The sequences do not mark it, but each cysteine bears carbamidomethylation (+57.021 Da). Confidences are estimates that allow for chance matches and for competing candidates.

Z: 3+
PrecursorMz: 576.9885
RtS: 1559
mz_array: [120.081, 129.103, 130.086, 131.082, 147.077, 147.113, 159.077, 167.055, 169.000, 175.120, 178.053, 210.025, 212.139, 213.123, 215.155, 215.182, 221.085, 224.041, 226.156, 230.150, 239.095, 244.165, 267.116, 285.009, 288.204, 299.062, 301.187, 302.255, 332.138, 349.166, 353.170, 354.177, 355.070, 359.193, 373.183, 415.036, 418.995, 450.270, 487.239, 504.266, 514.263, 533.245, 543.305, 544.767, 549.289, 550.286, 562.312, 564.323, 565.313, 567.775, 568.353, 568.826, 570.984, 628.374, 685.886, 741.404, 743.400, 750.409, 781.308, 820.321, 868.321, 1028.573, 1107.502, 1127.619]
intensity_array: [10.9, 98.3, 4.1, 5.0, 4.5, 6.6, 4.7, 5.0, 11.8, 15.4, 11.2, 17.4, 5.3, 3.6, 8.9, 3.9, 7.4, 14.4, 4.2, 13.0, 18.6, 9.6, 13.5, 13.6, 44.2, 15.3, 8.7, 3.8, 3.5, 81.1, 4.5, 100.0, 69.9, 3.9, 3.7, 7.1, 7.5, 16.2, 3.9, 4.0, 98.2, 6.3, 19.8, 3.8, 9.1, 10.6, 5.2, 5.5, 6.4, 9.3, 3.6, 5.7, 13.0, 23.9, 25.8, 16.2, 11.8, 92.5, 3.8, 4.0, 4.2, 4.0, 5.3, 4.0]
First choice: TKEDKVEERVTLGPK
Conf.: 99%
Elemental formula: C74H129N21O26; Intensity explained: 45%; Bond coverage: 10 of 14; Protein: 40S ribosomal protein S14 (Esi_0035_0030, D7FYS4); Position in protein: 6-20; Observed mass: 1727.944 Da; Order not fixed by the main ion series: E8-L12
Identified fragments:
129.103,y1-H2O
130.086,y1-NH3
147.113,y1
212.139,b2-H2O
213.123,b2-NH3
226.156,y2-H2O
230.150,b2
244.165,y2
301.187,y3
359.193,b3
450.270,y8^2
514.263,int(VEER)
543.305,y14^3
564.323,y10^2
570.984,parent-H2O^3
628.374,y11^2
685.886,y12^2
741.404,y13-H2O^2
743.400,b13^2
750.409,y13^2
1028.573,y9

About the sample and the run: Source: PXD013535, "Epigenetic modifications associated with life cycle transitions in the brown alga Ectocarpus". Species sampled: Ectocarpus siliculosus. Sample conditions: strain: Ec32; material: histones from isolated nuclei; extract: acid-extracted histones, SDS-PAGE gel band, protease digest. Proteolysis was carried out with trypsin. Instrument used: Q Exactive HF-X. Fragmentation used: HCD.